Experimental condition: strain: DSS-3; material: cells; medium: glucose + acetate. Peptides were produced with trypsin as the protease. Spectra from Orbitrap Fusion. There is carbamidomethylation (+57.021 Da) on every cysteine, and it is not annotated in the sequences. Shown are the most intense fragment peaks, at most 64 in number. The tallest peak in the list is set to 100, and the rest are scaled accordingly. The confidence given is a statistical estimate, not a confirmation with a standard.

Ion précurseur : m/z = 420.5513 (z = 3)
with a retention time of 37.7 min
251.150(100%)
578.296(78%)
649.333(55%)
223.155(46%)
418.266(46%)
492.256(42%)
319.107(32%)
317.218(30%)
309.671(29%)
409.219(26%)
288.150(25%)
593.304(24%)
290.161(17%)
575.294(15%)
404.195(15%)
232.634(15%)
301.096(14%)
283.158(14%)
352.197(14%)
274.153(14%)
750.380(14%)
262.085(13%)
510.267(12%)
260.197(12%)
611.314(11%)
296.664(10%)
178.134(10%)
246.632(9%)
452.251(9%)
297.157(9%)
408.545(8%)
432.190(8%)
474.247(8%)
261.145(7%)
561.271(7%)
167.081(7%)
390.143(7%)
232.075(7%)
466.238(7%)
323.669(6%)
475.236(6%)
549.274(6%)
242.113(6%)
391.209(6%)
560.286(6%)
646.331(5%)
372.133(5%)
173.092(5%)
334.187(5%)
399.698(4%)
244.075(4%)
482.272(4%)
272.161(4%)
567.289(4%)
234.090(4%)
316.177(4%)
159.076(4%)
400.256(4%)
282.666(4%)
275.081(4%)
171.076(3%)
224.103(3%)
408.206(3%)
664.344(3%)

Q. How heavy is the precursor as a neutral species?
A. 1258.632 Da, calculated as (m/z − 1.00728) × 3.

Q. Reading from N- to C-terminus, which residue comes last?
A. That is lysine (K).

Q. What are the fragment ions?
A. internal TG 159.08, internal TA 173.09, a2 223.16, internal AC 232.08, internal CT-CO 234.09, internal CT-H2O 244.08, b5-H2O^2+ 246.63, b2 251.15, y2 260.20, internal CT 262.09, internal LTG 272.16, b6-H2O^2+ 297.16, internal CTG-H2O 301.10, y3 317.22, internal CTG 319.11, b3-H2O 334.19, b3 352.20, internal ACTG 390.14, b4-H2O 391.21, y4-H2O 400.26, b4 409.22, y4 418.27, internal CTGI 432.19, a5 482.27, b5-H2O 492.26, b5 510.27, y5-H2O 560.29, y5-NH3 561.27, y5 578.30, b6-H2O 593.30, b6 611.31, y6 649.33, b7-H2O 664.34, y7 750.38

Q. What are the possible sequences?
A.
1. HLTGTTACTGIK (near certain, 99%)

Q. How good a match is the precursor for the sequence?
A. Error -1.5 ppm vs. calculated m/z 420.5519.

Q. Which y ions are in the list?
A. y2, y3, y4, y5, y6 and y7.

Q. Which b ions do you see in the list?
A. b2, b3, b4, b5 and b6.